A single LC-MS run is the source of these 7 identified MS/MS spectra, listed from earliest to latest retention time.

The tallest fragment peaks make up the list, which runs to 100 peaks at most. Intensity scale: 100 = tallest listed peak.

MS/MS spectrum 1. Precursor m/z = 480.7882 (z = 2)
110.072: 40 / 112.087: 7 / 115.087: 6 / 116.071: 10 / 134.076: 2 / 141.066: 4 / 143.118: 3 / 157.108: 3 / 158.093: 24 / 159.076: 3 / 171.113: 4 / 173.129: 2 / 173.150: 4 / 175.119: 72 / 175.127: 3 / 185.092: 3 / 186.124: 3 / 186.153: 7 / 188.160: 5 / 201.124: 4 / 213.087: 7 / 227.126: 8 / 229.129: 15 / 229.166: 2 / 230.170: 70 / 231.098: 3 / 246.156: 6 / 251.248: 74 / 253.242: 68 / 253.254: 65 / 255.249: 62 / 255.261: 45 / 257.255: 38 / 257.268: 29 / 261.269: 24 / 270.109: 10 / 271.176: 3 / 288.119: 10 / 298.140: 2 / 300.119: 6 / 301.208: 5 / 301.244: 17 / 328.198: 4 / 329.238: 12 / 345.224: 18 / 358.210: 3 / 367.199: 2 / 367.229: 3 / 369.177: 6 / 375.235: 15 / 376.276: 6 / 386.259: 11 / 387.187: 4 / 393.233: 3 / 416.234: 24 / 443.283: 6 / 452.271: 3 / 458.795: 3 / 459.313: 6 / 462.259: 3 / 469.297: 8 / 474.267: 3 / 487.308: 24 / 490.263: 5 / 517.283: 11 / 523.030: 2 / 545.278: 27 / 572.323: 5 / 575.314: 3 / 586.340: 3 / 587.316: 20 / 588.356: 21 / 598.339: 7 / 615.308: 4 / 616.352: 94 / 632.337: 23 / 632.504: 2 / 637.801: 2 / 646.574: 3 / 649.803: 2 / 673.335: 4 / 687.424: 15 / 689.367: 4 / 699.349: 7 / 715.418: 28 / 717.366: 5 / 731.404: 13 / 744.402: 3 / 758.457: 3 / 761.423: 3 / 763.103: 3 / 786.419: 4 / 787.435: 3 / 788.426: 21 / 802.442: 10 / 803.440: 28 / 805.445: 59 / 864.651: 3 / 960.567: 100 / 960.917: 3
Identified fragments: y1 +R (175.12) | y2 +A (246.16) | y3 +V (345.22) | y4 +E (474.27) | y5 +T (575.31) | y6 +G (632.34) | b1 +(+229.16)-V (329.24) | b2 +G (386.26) | b3 +T (487.31) | b4 +E (616.35) | b5 +V (715.42) | y1-H2O (157.11) | y1-NH3 (158.09) | y2-NH3 (229.13) | y3-NH3 (328.20) | y6-NH3 (615.31) | b3-H2O (469.30) | b4-H2O (598.34) | a1 (301.24) | a3 (459.31) | a4 (588.36) | a5 (687.42) | precursor (960.57) | int GTE-H2O (270.11) | int GTE (288.12) | int GTEV (387.19) | imm(R-NH3) (112.09) | whole tag (230.17)
Call: (+229.16)-VGTEVAR (0.99)

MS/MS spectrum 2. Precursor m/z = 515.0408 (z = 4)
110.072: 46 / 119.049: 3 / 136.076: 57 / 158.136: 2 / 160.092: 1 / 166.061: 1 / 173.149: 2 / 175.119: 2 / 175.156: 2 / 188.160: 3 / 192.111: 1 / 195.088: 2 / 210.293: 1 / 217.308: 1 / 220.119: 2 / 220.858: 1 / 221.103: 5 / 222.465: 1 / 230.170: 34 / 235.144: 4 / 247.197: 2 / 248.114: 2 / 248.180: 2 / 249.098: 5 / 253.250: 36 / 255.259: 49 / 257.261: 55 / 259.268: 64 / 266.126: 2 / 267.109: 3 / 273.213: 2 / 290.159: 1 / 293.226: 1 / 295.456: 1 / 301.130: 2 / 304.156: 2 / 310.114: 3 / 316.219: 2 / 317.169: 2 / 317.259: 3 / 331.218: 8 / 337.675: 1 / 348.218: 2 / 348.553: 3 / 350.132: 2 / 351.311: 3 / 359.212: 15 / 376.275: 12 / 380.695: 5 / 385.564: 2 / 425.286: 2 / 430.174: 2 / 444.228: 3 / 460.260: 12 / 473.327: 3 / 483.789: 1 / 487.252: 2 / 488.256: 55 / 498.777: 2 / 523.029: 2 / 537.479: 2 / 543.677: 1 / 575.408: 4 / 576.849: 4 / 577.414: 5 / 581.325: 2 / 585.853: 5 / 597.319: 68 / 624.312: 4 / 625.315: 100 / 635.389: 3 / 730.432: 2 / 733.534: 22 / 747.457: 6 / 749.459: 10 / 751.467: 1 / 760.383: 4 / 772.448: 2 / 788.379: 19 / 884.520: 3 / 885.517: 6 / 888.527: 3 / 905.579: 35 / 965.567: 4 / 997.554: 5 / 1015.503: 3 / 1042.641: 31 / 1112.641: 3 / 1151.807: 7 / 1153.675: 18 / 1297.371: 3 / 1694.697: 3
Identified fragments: y1 +K(+229.16) (376.28) | y2 +K(+229.16) (733.53) | y4 +GD (905.58) | y5 +H (1042.64) | y5+++ (348.22) | y6++ +Q (585.85) | y7++ +V (635.39) | b1 +(+229.16)-E (359.21) | b2 +E (488.26) | b3 +H (625.32) | b4 +Y (788.38) | b5++ +V (444.23) | b6 +Q (1015.50) | y6-NH3 (1153.68) | y6-H2O++ (576.85) | b3-H2O++ (304.16) | a1 (331.22) | a2 (460.26) | a3 (597.32) | a4 (760.38) | int HG (195.09) | int EH-H2O (249.10) | int QH (266.13) | int EH (267.11) | int HY (301.13) | int HGD (310.11) | int EHY (430.17) | imm(H) (110.07) | imm(Y) (136.08) | whole tag (230.17)
Call: (+229.16)-EEHYVQHGDK(+229.16)K(+229.16) (0.99)

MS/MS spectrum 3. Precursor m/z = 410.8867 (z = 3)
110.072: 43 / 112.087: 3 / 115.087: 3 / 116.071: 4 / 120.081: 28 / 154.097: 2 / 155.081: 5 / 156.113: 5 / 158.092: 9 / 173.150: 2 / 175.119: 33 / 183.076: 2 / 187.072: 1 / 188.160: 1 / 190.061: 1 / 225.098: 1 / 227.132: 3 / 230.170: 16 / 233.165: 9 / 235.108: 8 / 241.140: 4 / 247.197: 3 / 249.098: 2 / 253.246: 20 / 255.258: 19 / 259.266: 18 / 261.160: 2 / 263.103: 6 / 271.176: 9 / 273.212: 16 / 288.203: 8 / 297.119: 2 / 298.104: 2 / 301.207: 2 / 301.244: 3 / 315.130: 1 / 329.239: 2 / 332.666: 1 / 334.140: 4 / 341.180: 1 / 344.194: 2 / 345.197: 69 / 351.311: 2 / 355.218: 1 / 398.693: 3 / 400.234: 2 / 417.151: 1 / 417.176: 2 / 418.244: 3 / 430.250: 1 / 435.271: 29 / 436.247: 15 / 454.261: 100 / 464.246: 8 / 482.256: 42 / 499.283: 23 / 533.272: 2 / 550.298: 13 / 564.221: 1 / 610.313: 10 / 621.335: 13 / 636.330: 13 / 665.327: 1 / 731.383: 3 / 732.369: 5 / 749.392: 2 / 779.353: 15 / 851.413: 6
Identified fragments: y1 +R (175.12) | y2 +L (288.20) | y3 +F (435.27) | y4 +D (550.30) | y5 +A (621.34) | y6 +Q (749.39) | b1 +(+229.16)-D (345.20) | b2 +H (482.26) | b3 +Q (610.31) | b4++ +A (341.18) | b5++ +D (398.69) | y1-NH3 (158.09) | y2-NH3 (271.18) | y3-NH3 (418.24) | y4-NH3 (533.27) | y6-H2O (731.38) | y6-NH3 (732.37) | b2-H2O (464.25) | b4-NH3++ (332.67) | b5-NH3 (779.35) | a2 (454.26) | int AD (187.07) | int FL-CO (233.17) | int DF-CO (235.11) | int FL (261.16) | int DF (263.10) | int QAD (315.13) | int ADF (334.14) | imm(H) (110.07) | imm(R-NH3) (112.09) | imm(F) (120.08) | whole tag (230.17)
Call: (+229.16)-DHQADFLR (0.99)

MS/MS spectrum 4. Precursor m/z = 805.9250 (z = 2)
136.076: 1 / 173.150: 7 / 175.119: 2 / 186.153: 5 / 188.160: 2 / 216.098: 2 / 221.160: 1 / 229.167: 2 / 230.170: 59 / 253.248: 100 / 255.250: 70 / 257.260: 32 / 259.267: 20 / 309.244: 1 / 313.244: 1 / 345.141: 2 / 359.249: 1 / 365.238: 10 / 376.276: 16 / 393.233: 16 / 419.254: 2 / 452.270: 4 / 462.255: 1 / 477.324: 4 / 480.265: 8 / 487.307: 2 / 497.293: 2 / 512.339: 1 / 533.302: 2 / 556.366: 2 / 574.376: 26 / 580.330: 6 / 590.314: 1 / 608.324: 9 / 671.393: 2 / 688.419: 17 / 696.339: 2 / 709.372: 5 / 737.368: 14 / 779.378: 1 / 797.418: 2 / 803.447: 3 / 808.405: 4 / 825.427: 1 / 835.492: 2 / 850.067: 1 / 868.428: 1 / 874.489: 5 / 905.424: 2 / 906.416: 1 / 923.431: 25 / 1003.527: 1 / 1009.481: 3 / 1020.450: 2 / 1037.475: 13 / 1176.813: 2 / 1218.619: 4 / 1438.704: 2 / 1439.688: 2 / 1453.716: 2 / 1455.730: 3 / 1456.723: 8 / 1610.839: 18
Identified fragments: y1 +K(+229.16) (376.28) | y2 +T (477.32) | y3 +P (574.38) | y4 +N (688.42) | y5 +D (803.45) | y6 +A (874.49) | y7 +E (1003.53) | y9 +SQ (1218.62) | b1 +(+229.16)-Y (393.23) | b2 +S (480.27) | b3 +Q (608.32) | b4 +E (737.37) | b5 +A (808.41) | b6 +D (923.43) | b7 +N (1037.48) | y1-NH3 (359.25) | y3-H2O (556.37) | y4-NH3 (671.39) | b2-H2O (462.26) | b3-H2O (590.31) | b6-H2O (905.42) | b7-NH3 (1020.45) | a1 (365.24) | a2 (452.27) | a3 (580.33) | a4 (709.37) | a7 (1009.48) | precursor-NH3++ (797.42) | precursor (1610.84) | int SQE (345.14) | imm(Y) (136.08) | whole tag (230.17)
Call: (+229.16)-YSQEADNPTK(+229.16) (0.99)

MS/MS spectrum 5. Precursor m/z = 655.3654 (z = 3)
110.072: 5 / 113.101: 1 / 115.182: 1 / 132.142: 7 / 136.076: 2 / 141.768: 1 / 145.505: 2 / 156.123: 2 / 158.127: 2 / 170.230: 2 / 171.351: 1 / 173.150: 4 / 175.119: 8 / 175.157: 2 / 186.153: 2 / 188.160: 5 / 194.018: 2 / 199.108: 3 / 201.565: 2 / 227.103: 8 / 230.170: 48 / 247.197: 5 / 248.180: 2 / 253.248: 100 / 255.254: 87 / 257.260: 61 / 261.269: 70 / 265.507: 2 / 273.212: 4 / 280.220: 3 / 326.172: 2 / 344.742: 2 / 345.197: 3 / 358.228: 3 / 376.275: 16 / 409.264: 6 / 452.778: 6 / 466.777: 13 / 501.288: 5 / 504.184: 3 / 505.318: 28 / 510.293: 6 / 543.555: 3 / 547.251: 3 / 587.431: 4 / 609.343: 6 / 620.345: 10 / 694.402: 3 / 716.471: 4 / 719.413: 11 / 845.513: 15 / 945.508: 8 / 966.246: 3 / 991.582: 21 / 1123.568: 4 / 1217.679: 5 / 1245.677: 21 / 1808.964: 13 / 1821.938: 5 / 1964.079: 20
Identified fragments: y1 +K(+229.16) (376.28) | y2 +E (505.32) | y3 +D (620.35) | y4 +V (719.41) | y6 +PE (945.51) | b1 +(+229.16)-K(+229.16) (587.43) | b2 +E (716.47) | b3 +E (845.51) | b4++ +S (466.78) | b5++ +S (510.29) | b7 +PE (1245.68) | b5-H2O++ (501.29) | a7 (1217.68) | precursor (1964.08) | int PEV (326.17) | whole tag (230.17)
Call: (+229.16)-K(+229.16)EESSPEVDEK(+229.16) (0.99)

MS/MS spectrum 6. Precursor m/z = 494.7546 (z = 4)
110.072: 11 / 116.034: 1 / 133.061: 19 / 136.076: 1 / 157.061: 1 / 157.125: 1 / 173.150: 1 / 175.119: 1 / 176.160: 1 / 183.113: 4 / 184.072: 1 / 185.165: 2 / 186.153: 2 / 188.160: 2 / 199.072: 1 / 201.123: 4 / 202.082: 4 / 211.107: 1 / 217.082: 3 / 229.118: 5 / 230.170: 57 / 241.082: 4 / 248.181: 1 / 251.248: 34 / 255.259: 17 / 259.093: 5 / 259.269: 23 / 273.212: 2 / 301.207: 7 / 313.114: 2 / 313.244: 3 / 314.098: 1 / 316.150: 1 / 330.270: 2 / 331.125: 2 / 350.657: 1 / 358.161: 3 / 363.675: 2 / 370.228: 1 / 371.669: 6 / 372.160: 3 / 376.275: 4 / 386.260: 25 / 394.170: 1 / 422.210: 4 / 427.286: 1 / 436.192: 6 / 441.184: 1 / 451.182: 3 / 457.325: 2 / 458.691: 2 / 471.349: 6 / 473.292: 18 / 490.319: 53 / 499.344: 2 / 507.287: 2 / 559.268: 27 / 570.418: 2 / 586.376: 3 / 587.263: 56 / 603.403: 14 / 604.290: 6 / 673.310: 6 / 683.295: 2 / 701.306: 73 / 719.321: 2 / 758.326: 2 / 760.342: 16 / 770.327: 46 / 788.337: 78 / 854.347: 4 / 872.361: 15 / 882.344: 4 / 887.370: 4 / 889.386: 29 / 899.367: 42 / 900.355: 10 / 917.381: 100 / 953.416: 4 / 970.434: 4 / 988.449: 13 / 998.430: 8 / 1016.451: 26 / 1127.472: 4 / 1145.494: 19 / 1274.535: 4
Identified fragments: y1 +N (133.06) | y2 +K[+229.1629] (490.32) | y3 +I (603.40) | y12+++ (559.27) | b1 +[+229.1629]-A (301.21) | b3 +C[+45.9877]H (587.26) | b4 +N (701.31) | b5 +S (788.34) | b6 +E (917.38) | b7 +V (1016.45) | b8 +E (1145.49) | b9 +E (1274.54) | y1-NH3 (116.03) | y2-NH3 (473.29) | y3-NH3 (586.38) | b4-H2O (683.30) | b5-H2O (770.33) | b6-H2O (899.37) | b6-NH3 (900.36) | b7-H2O (998.43) | b8-H2O (1127.47) | a1 (273.21) | a2 (422.21) | a4 (673.31) | a5 (760.34) | a6 (889.39) | a7 (988.45) | int NS-H2O (184.07) | int SE-H2O (199.07) | int EV-CO (201.12) | int NS (202.08) | int EV-H2O (211.11) | int SE (217.08) | int EV (229.12) | int EE-H2O (241.08) | int EE (259.09) | int NSE-H2O (313.11) | int SEV (316.15) | int NSE (331.13) | int EVE (358.16) | int IK[+229.1629] (471.35) | int VIK[+229.1629] (570.42) | imm(H) (110.07) | whole tag (230.17)
Call: [+229.1629]-AC[+45.9877]HNSEVEEVIK[+229.1629]N (0.90)

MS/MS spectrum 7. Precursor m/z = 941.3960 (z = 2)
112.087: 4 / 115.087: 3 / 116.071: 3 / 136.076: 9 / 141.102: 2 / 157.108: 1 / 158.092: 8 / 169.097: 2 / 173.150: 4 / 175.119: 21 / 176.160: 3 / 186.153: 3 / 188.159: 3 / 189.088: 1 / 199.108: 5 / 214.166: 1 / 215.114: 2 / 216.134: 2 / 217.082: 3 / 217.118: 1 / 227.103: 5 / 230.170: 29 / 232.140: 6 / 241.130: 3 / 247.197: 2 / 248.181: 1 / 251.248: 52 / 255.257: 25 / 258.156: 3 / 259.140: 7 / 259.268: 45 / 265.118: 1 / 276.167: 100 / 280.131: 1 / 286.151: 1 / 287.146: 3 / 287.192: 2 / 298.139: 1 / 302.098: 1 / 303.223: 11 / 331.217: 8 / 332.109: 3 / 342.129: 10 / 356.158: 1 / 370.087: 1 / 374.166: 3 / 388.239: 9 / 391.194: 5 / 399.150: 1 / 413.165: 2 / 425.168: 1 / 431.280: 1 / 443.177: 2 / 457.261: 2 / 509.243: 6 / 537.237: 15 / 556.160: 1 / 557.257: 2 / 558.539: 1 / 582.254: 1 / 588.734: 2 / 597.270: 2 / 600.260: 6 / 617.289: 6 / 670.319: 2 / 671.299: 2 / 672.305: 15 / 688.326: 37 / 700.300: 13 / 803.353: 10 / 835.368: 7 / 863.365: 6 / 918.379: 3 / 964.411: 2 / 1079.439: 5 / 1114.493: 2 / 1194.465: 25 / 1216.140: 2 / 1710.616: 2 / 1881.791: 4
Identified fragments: y1 +R (175.12) | y2 +T (276.17) | y3 +D (391.19) | y5 +PE (617.29) | y6 +A (688.33) | y7 +D (803.35) | y8 +D (918.38) | b1 +[+229.1629]-T (331.22) | b2 +G (388.24) | b3 +C[+45.9877] (537.24) | b4 +Y (700.30) | b5 +Y (863.37) | b6 +T (964.41) | b7 +D (1079.44) | b8 +D (1194.47) | y1-H2O (157.11) | y1-NH3 (158.09) | y2-H2O (258.16) | y2-NH3 (259.14) | y3-NH3 (374.17) | y5-NH3 (600.26) | y6-H2O (670.32) | y6-NH3 (671.30) | a1 (303.22) | a3 (509.24) | a4 (672.31) | a5 (835.37) | precursor (1881.79) | int AP-CO (141.10) | int AP (169.10) | int TD-CO (189.09) | int PE-CO (199.11) | int TD (217.08) | int PE (227.10) | int YT (265.12) | int APE-H2O (280.13) | int APE (298.14) | int DDA (302.10) | int TDD (332.11) | int PED (342.13) | int GC[+45.9877]Y (370.09) | int DDAP (399.15) | int DAPE (413.17) | int PEDT (443.18) | imm(R-NH3) (112.09) | imm(Y) (136.08) | whole tag (230.17)
Call: [+229.1629]-TGC[+45.9877]YYTDDAPEDTR (0.90)

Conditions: Derived from Lathyrus oleraceus subsp. oleraceus. Sample conditions: material: seed protein isolate. The sample was digested using trypsin. Instrument for these spectra: Q Exactive.